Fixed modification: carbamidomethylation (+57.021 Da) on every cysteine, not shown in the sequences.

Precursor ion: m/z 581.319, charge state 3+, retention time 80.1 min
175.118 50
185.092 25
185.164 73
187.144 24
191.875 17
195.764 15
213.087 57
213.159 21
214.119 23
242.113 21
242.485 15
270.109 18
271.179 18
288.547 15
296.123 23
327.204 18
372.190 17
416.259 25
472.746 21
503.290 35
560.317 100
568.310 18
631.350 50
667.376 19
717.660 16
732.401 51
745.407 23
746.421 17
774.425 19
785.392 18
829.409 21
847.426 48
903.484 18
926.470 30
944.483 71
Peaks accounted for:
y1 +R: 175.118
y4 +GAL: 416.259
y5 +S: 503.290
y6 +G: 560.317
y7 +A: 631.350
y8 +T: 732.401
y9 +D: 847.426
y10 +P: 944.483
y10^2+: 472.746
b2 +LV: 213.159
b4 +GG: 327.204
y2-NH3: 271.179
y9-H2O: 829.409
y10-H2O: 926.470
b8-H2O: 667.376
a2: 185.164
internal PD-CO: 185.092
internal PD: 213.087
internal VGG: 214.119
Interpretation: LVGGVTGTLPDTAGSGALR - 0.99
Modifications: none
Share of listed intensity explained: 72%
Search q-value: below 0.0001
Protein: Type-4 fimbrial biogenesis pilY1-related protein (Rmet_0192, Q1LRZ8)
Species: Cupriavidus metallidurans
Residues whose order the peaks leave open: L1-V2, V5-L9, G16-L18

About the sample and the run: The origin of the sample is Cupriavidus metallidurans CH34. Experimental condition: medium: Tris-buffered mineral salt medium with sodium gluconate. Digestion: trypsin. Instrument: Orbitrap Exploris 480, HCD.